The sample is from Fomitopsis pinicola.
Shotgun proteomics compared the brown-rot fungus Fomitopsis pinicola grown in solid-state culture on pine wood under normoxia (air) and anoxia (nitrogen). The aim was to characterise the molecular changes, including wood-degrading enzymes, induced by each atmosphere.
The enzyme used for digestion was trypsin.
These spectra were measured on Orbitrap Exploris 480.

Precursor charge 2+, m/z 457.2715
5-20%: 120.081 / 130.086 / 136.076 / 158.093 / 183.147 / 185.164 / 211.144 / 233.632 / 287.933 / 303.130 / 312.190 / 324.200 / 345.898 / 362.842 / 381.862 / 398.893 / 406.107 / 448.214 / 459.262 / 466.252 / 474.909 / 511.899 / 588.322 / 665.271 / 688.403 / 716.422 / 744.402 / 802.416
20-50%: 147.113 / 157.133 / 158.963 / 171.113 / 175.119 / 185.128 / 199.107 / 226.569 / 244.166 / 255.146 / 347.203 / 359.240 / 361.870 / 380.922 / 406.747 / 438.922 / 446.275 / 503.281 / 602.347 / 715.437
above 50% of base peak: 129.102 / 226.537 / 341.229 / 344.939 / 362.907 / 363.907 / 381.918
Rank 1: TPLVSATPK (confidence 99%)
Mods: none; Elemental formula: C41H72N10O13; Precursor error: +0.5 ppm; Observed mass: 912.528 Da; Order not shown by the fragments: S5-T7
Labelled peaks:
- y1-H2O, 129.102
- y1-NH3, 130.086
- y1, 147.113
- a2, 171.113
- b2, 199.107
- y2, 244.166
- b3, 312.190
- y8++, 406.747
- y5, 503.281
- y6, 602.347
- y7, 715.437